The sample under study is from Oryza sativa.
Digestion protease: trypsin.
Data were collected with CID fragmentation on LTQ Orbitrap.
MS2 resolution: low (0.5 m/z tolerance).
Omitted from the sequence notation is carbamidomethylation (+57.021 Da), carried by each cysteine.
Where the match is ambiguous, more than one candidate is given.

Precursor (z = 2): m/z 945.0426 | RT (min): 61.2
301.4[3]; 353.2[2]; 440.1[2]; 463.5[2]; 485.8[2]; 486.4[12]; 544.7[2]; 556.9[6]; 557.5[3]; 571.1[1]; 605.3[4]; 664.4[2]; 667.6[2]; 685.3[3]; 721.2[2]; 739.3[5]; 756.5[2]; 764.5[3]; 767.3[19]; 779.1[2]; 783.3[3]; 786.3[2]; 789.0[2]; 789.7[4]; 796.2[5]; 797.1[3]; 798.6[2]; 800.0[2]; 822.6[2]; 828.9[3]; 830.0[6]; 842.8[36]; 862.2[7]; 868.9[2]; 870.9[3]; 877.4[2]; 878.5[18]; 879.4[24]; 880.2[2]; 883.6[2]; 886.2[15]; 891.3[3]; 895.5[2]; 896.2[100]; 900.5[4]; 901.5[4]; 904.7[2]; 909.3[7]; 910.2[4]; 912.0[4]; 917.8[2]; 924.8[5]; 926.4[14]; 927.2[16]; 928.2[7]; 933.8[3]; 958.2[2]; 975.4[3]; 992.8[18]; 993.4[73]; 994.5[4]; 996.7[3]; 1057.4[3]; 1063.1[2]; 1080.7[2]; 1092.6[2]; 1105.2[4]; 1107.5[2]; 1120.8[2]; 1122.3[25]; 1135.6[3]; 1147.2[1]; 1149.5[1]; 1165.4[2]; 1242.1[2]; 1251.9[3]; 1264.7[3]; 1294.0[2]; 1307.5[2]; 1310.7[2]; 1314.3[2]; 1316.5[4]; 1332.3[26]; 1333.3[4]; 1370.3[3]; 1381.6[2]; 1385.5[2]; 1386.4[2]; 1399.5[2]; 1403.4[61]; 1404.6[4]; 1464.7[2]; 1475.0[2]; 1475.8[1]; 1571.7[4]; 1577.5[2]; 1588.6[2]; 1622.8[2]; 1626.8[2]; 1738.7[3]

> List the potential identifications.
VIVLNGGSGVPEPLAPALSV (very high, 99%)

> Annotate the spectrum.
556.9 (y_6) | 767.3 (y_8) | 878.5 (b_10-H2O or y_9-H2O) | 879.4 (b_10-NH3) | 896.2 (y_9 or b_10) | 993.4 (y_10) | 994.5 (y_10+i) | 1092.6 (y_11) | 1122.3 (b_12) | 1332.3 (b_14 or y_15-H2O) | 1386.4 (b_15-NH3) | 1403.4 (b_15) | 1404.6 (b_15+i) | 1571.7 (b_17)